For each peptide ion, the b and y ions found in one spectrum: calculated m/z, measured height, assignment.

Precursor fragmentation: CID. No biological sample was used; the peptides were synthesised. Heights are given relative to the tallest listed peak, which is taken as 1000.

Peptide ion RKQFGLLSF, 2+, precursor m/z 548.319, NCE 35
843.520:1000 "b7"
465.780:860 "b8(2+)"
730.436:807 "b6"
422.264:719 "b7(2+)"
413.262:684 "b3"
253.118:526 "y2"
166.086:246 "y1"
365.722:193 "b6(2+)"
366.202:158 "y3"
560.330:158 "b4"
683.376:158 "y6"
930.552:158 "b8"
617.352:105 "b5"
285.203:70 "b2"
536.308:35 "y5"
811.435:18 "y7"

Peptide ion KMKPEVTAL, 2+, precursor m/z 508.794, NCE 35
443.247:1000 "b8(2+)"
888.486:474 "y8"
629.350:386 "y6"
713.401:333 "b6"
388.238:281 "b3"
814.449:281 "b7"
757.445:228 "y7"
260.143:211 "b2"
203.139:175 "y2"
485.290:175 "b4"
407.728:158 "b7(2+)"
444.747:158 "y8(2+)"
885.486:105 "b8"
304.187:88 "y3"
403.255:70 "y4"
614.333:70 "b5"
243.149:35 "b4(2+)"
357.204:35 "b6(2+)"
379.226:35 "y7(2+)"

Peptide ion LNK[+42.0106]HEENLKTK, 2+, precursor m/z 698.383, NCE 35
625.330:1000 "b10(2+)"
998.527:970 "y8"
1020.511:950 "b8"
584.820:940 "y9(2+)"
1148.606:710 "b9"
861.468:540 "y7"
641.841:410 "y10(2+)"
248.160:340 "y2"
732.425:330 "y6"
664.341:320 "b5"
907.427:320 "b7"
603.382:310 "y5"
398.240:300 "b3"
793.384:300 "b6"
535.299:200 "b4"
574.807:160 "b9(2+)"
489.340:110 "y4"
376.255:100 "y3"
1168.632:80 "y9"
510.759:70 "b8(2+)"
1249.654:70 "b10"
499.767:60 "y8(2+)"
228.134:30 "b2"
302.195:20 "y5(2+)"
454.217:20 "b7(2+)"

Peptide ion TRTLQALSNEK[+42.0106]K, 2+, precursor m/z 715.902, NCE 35
1114.585:1000 "b10"
784.468:810 "b7"
416.232:680 "y7(2+)"
647.336:600 "y5"
1284.691:530 "b11"
317.218:490 "y2"
671.383:310 "b6"
600.346:300 "b5"
985.543:270 "b9"
871.500:260 "b8"
831.457:250 "y7"
760.420:170 "y6"
560.304:150 "y4"
1173.647:150 "y10"
472.288:80 "b4"
959.516:80 "y8"
446.261:60 "y3"
258.156:50 "b2"
1072.600:50 "y9"
557.796:40 "b10(2+)"
665.378:40 "y11(2+)"
359.204:30 "b3"
642.849:30 "b11(2+)"
587.327:20 "y10(2+)"
336.195:10 "b6(2+)"
480.261:10 "y8(2+)"

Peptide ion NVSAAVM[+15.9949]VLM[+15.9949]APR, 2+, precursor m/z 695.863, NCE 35
490.244:1000 "y4"
545.791:1000 "y10(2+)"
1048.517:826 "b10"
1119.554:826 "b11"
343.209:783 "y3"
603.328:783 "y5"
589.307:696 "y11(2+)"
272.172:652 "y2"
901.481:609 "b9"
849.432:522 "y7"
948.501:391 "y8"
1019.538:348 "y9"
542.293:304 "b6"
1090.575:304 "y10"
788.397:261 "b8"
638.841:217 "y12(2+)"
1177.607:217 "y11"
443.225:174 "b5"
474.754:174 "y8(2+)"
372.188:130 "b4"
425.220:130 "y7(2+)"
510.272:130 "y9(2+)"
689.329:130 "b7"
702.397:130 "y6"
1216.606:130 "b12"
301.151:43 "b3"

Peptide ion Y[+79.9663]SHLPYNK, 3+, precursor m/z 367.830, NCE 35
429.727:1000 "y7(2+)"
261.156:840 "y2"
581.212:640 "b4"
424.219:580 "y3"
521.272:470 "y4"
386.211:440 "y6(2+)"
468.128:270 "b3"
339.636:220 "b5(2+)"
678.265:100 "b5"
317.682:90 "y5(2+)"
331.069:90 "b2"
147.113:70 "y1"
421.168:60 "b6(2+)"
291.110:50 "b4(2+)"
478.189:50 "b7(2+)"
634.356:50 "y5"
841.328:30 "b6"
234.568:10 "b3(2+)"

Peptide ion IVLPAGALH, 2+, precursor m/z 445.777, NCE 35
565.309:1000 "y6"
678.393:710 "y7"
213.160:530 "b2"
340.198:490 "y3"
326.244:470 "b3"
283.158:70 "y6(2+)"
397.219:20 "y4"
423.297:20 "b4"
468.257:20 "y5"
777.462:20 "y8"
494.334:10 "b5"